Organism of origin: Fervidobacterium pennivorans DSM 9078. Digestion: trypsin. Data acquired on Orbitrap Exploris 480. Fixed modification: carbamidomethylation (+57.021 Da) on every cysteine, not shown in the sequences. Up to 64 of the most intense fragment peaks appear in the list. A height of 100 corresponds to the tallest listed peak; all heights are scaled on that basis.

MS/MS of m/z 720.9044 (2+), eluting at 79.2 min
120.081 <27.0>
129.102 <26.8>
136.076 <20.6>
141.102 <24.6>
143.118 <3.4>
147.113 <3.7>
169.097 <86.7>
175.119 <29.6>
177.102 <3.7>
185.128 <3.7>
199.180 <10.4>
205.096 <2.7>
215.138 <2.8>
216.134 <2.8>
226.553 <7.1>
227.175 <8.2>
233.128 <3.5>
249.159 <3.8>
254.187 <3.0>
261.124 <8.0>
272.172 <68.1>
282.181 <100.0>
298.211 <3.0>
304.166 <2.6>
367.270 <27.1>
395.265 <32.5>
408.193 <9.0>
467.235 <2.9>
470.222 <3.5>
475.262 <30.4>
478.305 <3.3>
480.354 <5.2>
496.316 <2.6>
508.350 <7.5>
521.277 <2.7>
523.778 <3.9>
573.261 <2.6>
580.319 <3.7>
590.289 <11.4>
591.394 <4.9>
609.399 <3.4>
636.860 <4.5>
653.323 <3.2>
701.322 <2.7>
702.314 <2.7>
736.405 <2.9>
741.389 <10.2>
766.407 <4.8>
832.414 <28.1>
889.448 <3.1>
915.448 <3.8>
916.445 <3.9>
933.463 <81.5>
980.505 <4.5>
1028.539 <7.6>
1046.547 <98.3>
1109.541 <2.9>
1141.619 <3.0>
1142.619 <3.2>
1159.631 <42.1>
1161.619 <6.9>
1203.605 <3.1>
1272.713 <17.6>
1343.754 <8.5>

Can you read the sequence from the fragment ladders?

With a charge of 2+, the precursor at m/z 720.9044 amounts to 1439.794 Da as a neutral molecule.

Series: y; read from: C-terminus; start: water plus a proton (19.018):
y1 175.119: +156.101 = R
y ion 475.262: +300.143 = residues left unassigned
y ion 590.289: +115.027 = D
y ion 832.414: +242.125 = tentatively E + L/I, or K + N, order unknown
y ion 933.463: +101.049 = T
y ion 1046.547: +113.084 = L/I
y ion 1159.631: +113.084 = L/I
y ion 1272.713: +113.082 = L/I
y ion 1343.754: +71.041 = A
Subtract the last y ion from the whole peptide (MH+): 97.05 = P

b-ion series, N-terminus onward, starting at 1.007 (a proton):
b2 169.097: +168.090 = tentatively A + P, order unknown
b3 282.181: +113.084 = L/I
b4 395.265: +113.084 = L/I
b5 508.350: +113.085 = L/I
b6 609.399: +101.049 = T

These singly charged ions give only part of the sequence: PALLLT[gap 242.125]D[gap 300.143]R. L = Leu or Ile.

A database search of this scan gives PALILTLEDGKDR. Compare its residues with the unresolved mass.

- LE: calculated 242.127, observed 242.125
- GKD: calculated 300.143, observed 300.143
The peptide's calculated mass is 1439.798 Da.

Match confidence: 99%
Peak annotations: b3 at 282.18; y9 at 1046.55; b2 at 169.10; y8 at 933.46; y10 at 1159.63; b4 at 395.27; y4 at 475.26; y1 at 175.12; y7 at 832.41; a4 at 367.27; a2 at 141.10; y11 at 1272.71; y5 at 590.29; int(LI-CO) at 199.18; y12 at 1343.75; int(LI) at 227.18; y9-H2O at 1028.54; b5 at 508.35; a5 at 480.35; y11(2+) at 636.86; y9(2+) at 523.78; y8-H2O+i at 916.45; y8-H2O at 915.45; y10(2+) at 580.32; int(AL) at 185.13; b6 at 609.40; y10-H2O+i at 1142.62; a3 at 254.19; y10-H2O at 1141.62; int(ALI) at 298.21; y8(2+) at 467.24; int(LT) at 215.14; y6-H2O at 701.32; y5-NH3 at 573.26